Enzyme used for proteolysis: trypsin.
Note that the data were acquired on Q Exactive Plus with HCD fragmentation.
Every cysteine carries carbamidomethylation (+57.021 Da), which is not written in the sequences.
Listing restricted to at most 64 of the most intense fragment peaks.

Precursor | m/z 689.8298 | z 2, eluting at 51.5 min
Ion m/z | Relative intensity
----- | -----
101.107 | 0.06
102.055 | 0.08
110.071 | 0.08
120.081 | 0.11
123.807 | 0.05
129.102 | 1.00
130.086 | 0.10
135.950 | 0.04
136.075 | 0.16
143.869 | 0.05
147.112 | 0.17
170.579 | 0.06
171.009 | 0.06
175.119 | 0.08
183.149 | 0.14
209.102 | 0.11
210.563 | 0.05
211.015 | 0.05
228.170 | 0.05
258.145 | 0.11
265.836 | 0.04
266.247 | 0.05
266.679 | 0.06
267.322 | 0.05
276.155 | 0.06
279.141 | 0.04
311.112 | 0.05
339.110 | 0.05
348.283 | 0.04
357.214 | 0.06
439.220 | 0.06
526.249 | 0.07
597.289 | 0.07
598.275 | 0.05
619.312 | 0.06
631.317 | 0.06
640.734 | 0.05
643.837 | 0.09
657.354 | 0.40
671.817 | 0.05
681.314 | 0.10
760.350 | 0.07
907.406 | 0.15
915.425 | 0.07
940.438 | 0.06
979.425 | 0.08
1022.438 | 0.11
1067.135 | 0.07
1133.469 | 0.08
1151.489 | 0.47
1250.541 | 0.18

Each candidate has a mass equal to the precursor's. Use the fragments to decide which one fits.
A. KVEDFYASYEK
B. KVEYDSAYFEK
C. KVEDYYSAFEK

A, i.e. KVEDFYASYEK.

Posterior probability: 0.99
Fragment annotation:
147.112 y1
276.155 y2
439.220 y3
526.249 y4
597.289 y5
760.350 y6
907.406 y7
1022.438 y8
1151.489 y9
1250.541 y10
228.170 b2
357.214 b3
619.312 b5
940.438 b8
129.102 y1-H2O
130.086 y1-NH3
258.145 y2-H2O
1133.469 y9-H2O
101.107 a1
681.314 parent-NH3(2+)
102.055 imm. E
120.081 imm. F
136.075 imm. Y